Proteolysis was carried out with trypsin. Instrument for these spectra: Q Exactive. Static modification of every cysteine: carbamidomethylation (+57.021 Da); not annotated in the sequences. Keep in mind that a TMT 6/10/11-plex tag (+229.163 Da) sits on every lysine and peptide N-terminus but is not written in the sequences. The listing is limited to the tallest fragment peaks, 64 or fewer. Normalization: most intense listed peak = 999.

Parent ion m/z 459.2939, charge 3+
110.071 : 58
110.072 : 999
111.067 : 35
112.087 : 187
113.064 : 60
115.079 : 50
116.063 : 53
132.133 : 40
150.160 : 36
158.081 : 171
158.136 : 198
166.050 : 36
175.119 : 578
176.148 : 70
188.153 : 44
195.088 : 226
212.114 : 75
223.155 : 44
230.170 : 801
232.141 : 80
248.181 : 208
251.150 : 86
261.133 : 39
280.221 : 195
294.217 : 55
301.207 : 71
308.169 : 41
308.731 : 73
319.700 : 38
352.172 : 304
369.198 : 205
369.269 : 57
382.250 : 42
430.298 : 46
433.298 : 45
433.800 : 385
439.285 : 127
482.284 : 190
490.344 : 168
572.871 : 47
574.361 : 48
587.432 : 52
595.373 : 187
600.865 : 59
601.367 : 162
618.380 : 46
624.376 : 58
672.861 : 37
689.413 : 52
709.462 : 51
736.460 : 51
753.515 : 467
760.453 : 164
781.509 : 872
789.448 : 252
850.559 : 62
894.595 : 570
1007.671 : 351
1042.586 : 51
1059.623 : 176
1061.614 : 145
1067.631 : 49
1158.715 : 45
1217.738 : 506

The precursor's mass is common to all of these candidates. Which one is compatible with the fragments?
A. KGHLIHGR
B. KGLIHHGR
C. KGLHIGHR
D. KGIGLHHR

(A)
The b and y ions that match come to 12 for A, 8 for B, 8 for C and 4 for D.

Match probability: 0.99
Marked peaks: 110.072 -> immonium H, 781.509 -> b(3)+, 230.170 -> cleaved tag, 175.119 -> y(1)+, 894.595 -> b(4)+, 753.515 -> a(3)+, 1007.671 -> b(5)+, 352.172 -> y(3)-NH3+, 789.448 -> y(7)+, 195.088 -> GH internal, 369.198 -> y(3)+, 482.284 -> y(4)+, 595.373 -> y(5)+, 112.087 -> immonium R-NH3, 439.285 -> b(4)-NH3++, 251.150 -> HL internal, 232.141 -> y(2)+, 294.217 -> b(1)++, 587.432 -> b(1)+, 572.871 -> b(6)++, 223.155 -> HL-CO internal, 382.250 -> b(3)-H2O++, 308.169 -> GHL internal